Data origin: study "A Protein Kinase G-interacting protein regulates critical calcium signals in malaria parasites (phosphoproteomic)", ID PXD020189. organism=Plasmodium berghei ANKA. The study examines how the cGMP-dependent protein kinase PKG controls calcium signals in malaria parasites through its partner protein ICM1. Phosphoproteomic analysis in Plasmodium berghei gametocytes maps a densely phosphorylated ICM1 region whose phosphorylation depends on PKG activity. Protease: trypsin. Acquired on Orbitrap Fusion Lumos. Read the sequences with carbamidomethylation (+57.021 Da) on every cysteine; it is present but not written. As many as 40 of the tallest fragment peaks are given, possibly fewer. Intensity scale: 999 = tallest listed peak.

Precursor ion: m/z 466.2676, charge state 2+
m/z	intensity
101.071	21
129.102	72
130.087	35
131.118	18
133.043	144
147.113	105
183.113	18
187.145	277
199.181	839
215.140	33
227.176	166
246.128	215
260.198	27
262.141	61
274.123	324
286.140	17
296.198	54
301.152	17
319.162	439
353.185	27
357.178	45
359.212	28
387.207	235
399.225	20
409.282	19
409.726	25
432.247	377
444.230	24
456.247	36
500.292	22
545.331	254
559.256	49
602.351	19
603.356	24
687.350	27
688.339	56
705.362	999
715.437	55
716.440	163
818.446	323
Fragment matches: y1 +K (147.113) | y2 +D (262.141) | y3 +G (319.162) | y4 +I (432.247) | y5 +L (545.331) | y6 +C (705.362) | y6++ (353.185) | y7 +L (818.446) | y7++ (409.726) | b2 +LL (227.176) | b3 +C (387.207) | b4 +L (500.292) | y1-H2O (129.102) | y1-NH3 (130.087) | y3-H2O (301.152) | y6-H2O (687.350) | y6-NH3 (688.339) | a2 (199.181) | a3 (359.212) | LC-CO internal (246.128) | LC internal (274.123) | IGD internal (286.140) | LIGD internal (399.225) | CLIG internal (444.230) | C(cam) immonium (133.043)
Top hit: LLCLIGDK
Est. probability: 99%
PTMs: only the fixed ones; Chemical formula: C41H74N10O12S; Theoretical neutral mass: 930.5208 Da; Precursor error: -0.2 ppm; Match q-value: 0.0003; Source protein: Uncharacterized protein (PBANKA_1120100, A0A509AKU7); Protein positions: 359-366; Species: Plasmodium berghei; Order not fixed by the main ion series: none